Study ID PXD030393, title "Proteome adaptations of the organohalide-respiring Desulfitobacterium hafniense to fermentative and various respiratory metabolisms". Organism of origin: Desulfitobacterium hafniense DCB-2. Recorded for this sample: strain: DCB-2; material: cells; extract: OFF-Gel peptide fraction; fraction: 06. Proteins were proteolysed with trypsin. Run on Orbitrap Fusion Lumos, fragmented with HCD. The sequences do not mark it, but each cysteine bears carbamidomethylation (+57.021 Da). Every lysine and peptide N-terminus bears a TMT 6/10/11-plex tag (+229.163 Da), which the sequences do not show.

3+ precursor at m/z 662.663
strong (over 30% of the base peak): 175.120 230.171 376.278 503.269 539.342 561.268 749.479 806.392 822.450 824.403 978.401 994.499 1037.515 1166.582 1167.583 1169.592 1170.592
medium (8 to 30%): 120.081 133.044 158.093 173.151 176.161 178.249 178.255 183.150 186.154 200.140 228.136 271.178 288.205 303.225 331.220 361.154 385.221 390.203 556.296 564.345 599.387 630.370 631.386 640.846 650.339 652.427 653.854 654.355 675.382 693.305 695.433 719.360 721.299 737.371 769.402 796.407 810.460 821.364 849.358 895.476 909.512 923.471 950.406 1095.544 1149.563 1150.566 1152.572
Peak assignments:
m/z 376.28: y1 +K
m/z 539.34: y2 +Y
m/z 652.43: y3 +I
m/z 749.48: y4 +P
m/z 909.51: y5 +C
m/z 390.20: b1 +C
m/z 561.27: b3 +GN
m/z 721.30: b4 +C
m/z 849.36: b5 +Q
m/z 978.40: b6 +E
m/z 693.31: a4
m/z 821.36: a5
m/z 950.41: a6
m/z 133.04: C(cam) immonium
m/z 230.17: whole tag
Best candidate: CGNCQEVCPIYK, probability 0.99
Modified residues: only the fixed ones
Calculated monoisotopic mass: 1984.9575 Da
Matched intensity: 25%
Protein match: Glycolate oxidase iron-sulfur subunit (Dhaf_4517, B8FWM0)
Position in protein: 20-31
Taxon: Desulfitobacterium hafniense
Looks chimeric with: TGDFSSVNIR, charge 2, m/z 662.86; its peaks: y1 175.12, y2 288.21, b3 503.27, b4 650.34, y6 675.38, b5 737.37, y7 822.45, b6 824.40, b7 923.47, y9 994.50, b8 1037.52